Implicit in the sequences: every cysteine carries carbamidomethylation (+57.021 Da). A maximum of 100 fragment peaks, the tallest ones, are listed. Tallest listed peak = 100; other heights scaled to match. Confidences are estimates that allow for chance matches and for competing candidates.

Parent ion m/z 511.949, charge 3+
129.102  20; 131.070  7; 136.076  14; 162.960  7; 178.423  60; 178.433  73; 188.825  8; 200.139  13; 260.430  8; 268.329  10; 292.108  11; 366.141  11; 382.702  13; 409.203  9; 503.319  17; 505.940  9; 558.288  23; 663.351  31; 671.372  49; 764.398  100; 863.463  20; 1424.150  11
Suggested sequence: AKTGAELVTCGSVLK (highly likely, 90%)
Elemental formula: C65H116N18O22S | Explained intensity: 56% | Bonds covered: 6 of 14 | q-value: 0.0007 | Precursor neutral mass: 1532.825 Da | Termini: one end was not made by the enzyme | Order not shown by the fragments: A1-K2, T3-E6, G11-K15
Annotated peaks:
y1-H2O 129.10
b2 200.14
y7^2 382.70
y5 503.32
precursor-H2O^3 505.94
b6 558.29
y6 663.35
b7 671.37
y7 764.40
y8 863.46

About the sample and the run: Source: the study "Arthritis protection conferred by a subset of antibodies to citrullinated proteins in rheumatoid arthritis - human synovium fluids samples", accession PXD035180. Organism of origin: Homo sapiens. Recorded for this sample: material: synovial fluid, immunoprecipitated; clinical group: rheumatoid arthritis. Proteins were cut into peptides with trypsin. Recorded with HCD fragmentation (instrument: Orbitrap Fusion Lumos).